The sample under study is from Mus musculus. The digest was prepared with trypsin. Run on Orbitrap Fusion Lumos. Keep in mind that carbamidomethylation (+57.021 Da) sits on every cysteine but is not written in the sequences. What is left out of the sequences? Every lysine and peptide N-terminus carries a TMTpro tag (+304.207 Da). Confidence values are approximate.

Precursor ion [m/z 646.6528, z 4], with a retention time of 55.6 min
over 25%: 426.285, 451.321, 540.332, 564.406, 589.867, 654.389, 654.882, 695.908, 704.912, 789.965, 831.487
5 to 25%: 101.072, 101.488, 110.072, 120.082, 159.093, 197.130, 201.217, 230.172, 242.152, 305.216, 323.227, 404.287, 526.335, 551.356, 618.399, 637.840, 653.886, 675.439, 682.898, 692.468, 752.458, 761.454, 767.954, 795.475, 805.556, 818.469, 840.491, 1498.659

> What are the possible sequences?
KNPMVETLGTVLQLK (confidence 0.99)

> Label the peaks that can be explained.
101.07 is imm(Q), 242.15 is internal LQ, 305.22 is tag ion, 426.29 is b2(2+), 451.32 is y1, 540.33 is b4(2+), 564.41 is y2, 589.87 is b5(2+), 654.39 is b6(2+), 675.44 is y3-NH3, 692.47 is y3, 695.91 is b7-H2O(2+), 704.91 is b7(2+), 761.45 is b8(2+), 789.97 is b9(2+), 805.56 is y4, 831.49 is b10-H2O(2+), 840.49 is b10(2+)